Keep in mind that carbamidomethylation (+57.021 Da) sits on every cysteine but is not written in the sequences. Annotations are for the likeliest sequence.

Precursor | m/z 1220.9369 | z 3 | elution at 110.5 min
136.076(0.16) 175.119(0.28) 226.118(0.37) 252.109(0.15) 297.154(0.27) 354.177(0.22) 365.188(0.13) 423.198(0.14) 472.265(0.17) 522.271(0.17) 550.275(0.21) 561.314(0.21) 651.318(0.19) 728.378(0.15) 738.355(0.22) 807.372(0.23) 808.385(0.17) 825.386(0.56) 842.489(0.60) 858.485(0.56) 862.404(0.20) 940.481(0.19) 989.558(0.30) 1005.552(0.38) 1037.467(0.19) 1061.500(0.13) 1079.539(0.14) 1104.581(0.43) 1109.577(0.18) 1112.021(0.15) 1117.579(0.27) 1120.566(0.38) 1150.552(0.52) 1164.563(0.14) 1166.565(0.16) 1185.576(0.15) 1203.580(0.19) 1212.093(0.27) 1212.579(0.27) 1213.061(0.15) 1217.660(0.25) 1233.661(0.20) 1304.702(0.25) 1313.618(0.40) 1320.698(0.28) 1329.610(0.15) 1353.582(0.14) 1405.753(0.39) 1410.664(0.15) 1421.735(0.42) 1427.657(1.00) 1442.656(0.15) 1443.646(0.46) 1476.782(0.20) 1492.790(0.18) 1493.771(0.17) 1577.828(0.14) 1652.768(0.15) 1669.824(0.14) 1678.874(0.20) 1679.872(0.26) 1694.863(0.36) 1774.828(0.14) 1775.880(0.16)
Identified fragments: 175.12 (y1), 561.31 (y4), 858.49 (y7), 1005.55 (y8), 1120.57 (y9), 1233.66 (y10), 1320.70 (y11), 1421.74 (y12), 1492.79 (y13), 1694.86 (y15), 1117.58 (y21²⁺), 252.11 (b2), 365.19 (b3), 550.28 (b5), 651.32 (b6), 738.36 (b7), 825.39 (b8), 1037.47 (b10), 1150.55 (b11), 1313.62 (b12), 1427.66 (b13), 1652.77 (b15), 862.40 (b16²⁺), 807.37 (b8-H2O), 1112.02 (b22-NH3²⁺), 226.12 (internal PQ), 297.15 (internal PQA), 354.18 (internal PQAG), 136.08 (imm(Y))
Candidate: HNIGQTSSPDIYNPQAGSVTTATSLDFP(+15.99)ALSWLR
Certainty: outside chance
Alternatives: HNIGQTSSPDIYNP(+15.99)QAGSVTTATSLDFPALSWLR - outside chance
These differ only in where the modification sits.
Measured neutral mass: 3659.789 Da

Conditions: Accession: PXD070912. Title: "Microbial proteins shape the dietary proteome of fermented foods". Experimental condition: material: tempeh; extract: SDS lysate, S-Trap tryptic peptides. Enzymatic digestion was performed using trypsin. Peptides were fragmented with HCD and the spectra were recorded on Orbitrap Exploris 480.